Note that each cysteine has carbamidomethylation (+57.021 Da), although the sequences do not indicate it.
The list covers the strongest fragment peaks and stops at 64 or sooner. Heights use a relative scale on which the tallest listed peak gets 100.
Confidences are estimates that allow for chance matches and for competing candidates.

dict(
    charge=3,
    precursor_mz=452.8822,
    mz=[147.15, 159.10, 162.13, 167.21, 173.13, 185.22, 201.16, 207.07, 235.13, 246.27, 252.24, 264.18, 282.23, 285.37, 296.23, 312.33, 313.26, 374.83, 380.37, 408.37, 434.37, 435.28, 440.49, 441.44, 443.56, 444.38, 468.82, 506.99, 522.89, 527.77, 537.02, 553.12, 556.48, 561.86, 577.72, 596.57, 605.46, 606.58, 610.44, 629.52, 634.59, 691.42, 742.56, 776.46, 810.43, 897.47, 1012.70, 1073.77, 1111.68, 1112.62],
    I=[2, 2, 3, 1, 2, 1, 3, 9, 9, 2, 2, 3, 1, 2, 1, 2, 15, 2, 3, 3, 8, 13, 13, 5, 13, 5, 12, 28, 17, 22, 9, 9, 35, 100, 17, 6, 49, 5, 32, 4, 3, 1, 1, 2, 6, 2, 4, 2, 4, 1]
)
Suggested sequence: FSWGHINSDQR[Label:13C(6)15N(4)]
ID confidence: 0.99
Could also be: nothing close
Chemical formula: C53[13C]6H83N15[15N]4O18
Mass error: +0.1 ppm
Intensity explained: 53%
Cleavages seen: 6 of 10
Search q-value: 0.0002
Neutral mass: 1355.625 Da
Residues whose order the peaks leave open: H5-I6, N7-D9, Q10-R11
Fragment assignments: 159.10 -> imm W; 207.07 -> a(2); 235.13 -> b(2); 313.26 -> y(2); 440.49 -> y(7)++; 468.82 -> y(8)++; 522.89 -> b(9)++; 553.12 -> y(9)-H2O++; 561.86 -> y(9)++; 577.72 -> b(10)-H2O++; 596.57 -> y(10)-H2O++; 605.46 -> y(10)++; 629.52 -> y(5)

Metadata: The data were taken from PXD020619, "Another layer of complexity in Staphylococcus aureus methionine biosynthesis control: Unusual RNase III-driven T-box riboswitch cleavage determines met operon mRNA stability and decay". Species of origin: Staphylococcus aureus subsp. aureus str. Newman. Recorded for this sample: strain: Newman; material: cells; medium: chemically defined medium without methionine; treatment: methionine addition after methionine deprivation; dose: 10 mM methionine. Cleavage enzyme: trypsin. Fragment m/z values are accurate only to about 0.5.